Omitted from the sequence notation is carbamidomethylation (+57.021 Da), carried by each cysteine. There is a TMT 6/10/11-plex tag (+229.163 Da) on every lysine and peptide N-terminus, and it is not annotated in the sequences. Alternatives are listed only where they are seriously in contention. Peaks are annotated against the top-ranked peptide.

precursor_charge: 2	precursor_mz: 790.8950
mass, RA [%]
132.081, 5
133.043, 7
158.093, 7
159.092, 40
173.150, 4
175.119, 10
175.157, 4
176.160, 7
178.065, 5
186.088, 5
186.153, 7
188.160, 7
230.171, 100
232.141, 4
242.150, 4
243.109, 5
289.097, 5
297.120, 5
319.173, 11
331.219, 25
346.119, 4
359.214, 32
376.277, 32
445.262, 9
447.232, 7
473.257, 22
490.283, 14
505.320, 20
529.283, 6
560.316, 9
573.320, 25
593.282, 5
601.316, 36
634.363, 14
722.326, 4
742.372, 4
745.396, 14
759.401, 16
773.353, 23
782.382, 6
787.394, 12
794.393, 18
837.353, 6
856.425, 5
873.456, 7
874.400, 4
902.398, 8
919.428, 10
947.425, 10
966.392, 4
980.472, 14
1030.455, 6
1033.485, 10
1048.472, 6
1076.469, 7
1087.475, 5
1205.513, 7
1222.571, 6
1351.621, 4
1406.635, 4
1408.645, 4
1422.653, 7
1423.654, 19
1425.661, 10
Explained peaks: y1 = 376.277, y2 = 505.320, y3 = 634.363, y4 = 794.393, y5 = 980.472, y7 = 1222.571, b1 = 359.214, b2 = 473.257, b3 = 601.316, b4 = 787.394, b5 = 947.425, b6 = 1076.469, b7 = 1205.513, a1 = 331.219, a2 = 445.262, a3 = 573.320, a4 = 759.401, a5 = 919.428, a6 = 1048.472, prec-NH3(2+) = 782.382, int(NQ) = 243.109, imm(C(cam)) = 133.043, imm(W) = 159.092, whole tag = 230.171
Candidates:
1) ENQWCEEK	secure, 99%
PTMs: only the fixed ones
Calculated mass: 1579.7706 Da
Precursor mass error: +3.0 ppm
Source protein: S-phase kinase-associated protein 1 (Skp1, Q9WTX5)
Location: 156-163
Order taken from the database: none

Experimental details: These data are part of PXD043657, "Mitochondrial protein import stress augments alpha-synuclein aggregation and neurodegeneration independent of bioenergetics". Organism: Mus musculus. Conditions of this sample: material: spinal cord, Triton X-100 insoluble fraction; extract: 0.5% Triton X-100 insoluble fraction. Enzyme used for proteolysis: trypsin. Acquisition instrument: Orbitrap Fusion Lumos.